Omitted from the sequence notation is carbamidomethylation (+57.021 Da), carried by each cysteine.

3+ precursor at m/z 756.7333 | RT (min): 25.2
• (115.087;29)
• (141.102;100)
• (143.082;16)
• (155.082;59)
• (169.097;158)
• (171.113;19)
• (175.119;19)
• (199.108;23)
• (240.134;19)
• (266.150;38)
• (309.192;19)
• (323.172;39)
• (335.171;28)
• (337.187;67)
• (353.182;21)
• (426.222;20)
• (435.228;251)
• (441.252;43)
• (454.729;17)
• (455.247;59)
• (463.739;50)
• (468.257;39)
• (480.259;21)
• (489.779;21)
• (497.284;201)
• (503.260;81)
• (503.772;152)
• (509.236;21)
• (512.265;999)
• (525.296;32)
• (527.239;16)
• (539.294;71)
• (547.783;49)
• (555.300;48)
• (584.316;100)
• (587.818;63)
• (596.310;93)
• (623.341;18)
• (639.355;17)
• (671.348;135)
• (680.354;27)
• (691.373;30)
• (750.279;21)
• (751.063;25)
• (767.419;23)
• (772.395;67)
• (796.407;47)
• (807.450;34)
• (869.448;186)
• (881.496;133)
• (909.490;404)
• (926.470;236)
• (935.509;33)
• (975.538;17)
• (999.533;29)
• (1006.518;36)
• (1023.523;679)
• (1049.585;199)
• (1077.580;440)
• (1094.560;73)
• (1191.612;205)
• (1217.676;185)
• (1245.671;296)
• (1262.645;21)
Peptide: AAQGARPSGLPAPAPGPTSSPGPAR [almost certain]
Elemental formula: C97H158N32O31
Monoisotopic mass: 2267.1771 Da
Error: +0.4 ppm
Explained intensity: 95%
Residues whose order the peaks leave open: G4-A5, P7-G9, P21-A24
What each peak is: 115.087 a2; 141.102 int(PA-CO); 143.082 b2; 155.082 int(PG); 169.097 int(PA); 171.113 int(GL); 175.119 y1; 199.108 int(PT); 240.134 int(APA); 266.150 int(PAP); 323.172 int(PAPG); 337.187 int(PAPA); 353.182 int(PGPT); 426.222 y9-H2O++; 435.228 y9++; 454.729 y10-H2O++; 455.247 b10++; 463.739 y10++; 480.259 y5-NH3; 497.284 y5; 503.260 y11-H2O++; 503.772 b11++; 512.265 y11++; 539.294 b12++; 547.783 y12++; 555.300 b6; 584.316 y6; 587.818 b13++; 596.310 y13++; 623.341 b14++; 671.348 y7; 680.354 y15++; 691.373 b16-H2O++; 751.063 precursor-NH3+++; 772.395 y8; 796.407 b9; 869.448 y9; 881.496 a10; 909.490 b10; 926.470 y10; 935.509 y20++; 999.533 y22++; 1023.523 y11; 1049.585 a12; 1077.580 b12; 1094.560 y12; 1191.612 y13; 1217.676 a14; 1245.671 b14; 1262.645 y14

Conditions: Conditions of this sample: run type: standard. Ion dissociation was performed by HCD. These are synthetic peptides, not a digest.